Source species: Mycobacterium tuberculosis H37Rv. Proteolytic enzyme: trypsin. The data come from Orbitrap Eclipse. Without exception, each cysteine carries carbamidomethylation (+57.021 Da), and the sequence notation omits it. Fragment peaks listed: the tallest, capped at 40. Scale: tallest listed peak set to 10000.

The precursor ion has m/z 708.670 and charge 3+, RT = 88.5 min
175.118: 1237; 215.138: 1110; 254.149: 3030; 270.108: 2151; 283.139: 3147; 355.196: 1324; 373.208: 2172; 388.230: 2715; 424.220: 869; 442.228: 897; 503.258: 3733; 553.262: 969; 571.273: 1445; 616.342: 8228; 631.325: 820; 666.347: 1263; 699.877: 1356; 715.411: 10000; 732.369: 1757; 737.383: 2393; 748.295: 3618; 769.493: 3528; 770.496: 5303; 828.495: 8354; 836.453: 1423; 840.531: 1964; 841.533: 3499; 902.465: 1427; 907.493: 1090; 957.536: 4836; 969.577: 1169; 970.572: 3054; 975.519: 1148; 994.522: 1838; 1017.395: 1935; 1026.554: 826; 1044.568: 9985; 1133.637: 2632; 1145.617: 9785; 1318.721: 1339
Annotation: b6+ at 748.30, y6+ at 737.38, b9+ at 1017.40, y9+ at 994.52, y7+ at 836.45, y5+ at 666.35, y8+ at 907.49, y12-H2O++ at 631.33
Match: M[Oxidation]RADEEPGDLSAVAQDYLK
ID confidence: 90%
Mods: oxidation on M1 | Elemental formula: C89H142N24O34S | Calculated mass: 2122.9841 Da | Matched intensity: 12% | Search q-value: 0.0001 | Source protein: Manganese transport regulator (ideR_2, A0A045JFF4) | Organism: Mycobacterium tuberculosis | Measured neutral mass: 2122.988 Da
Apparently also in the isolation window: ASITSELVLDNVR, 2+, precursor 708.89. Ions: y1+ at 175.12, b4+ at 373.21, y3+ at 388.23, y4+ at 503.26, y5+ at 616.34, y6+ at 715.41, y7+ at 828.50, y8+ at 957.54, y9+ at 1044.57, y10+ at 1145.62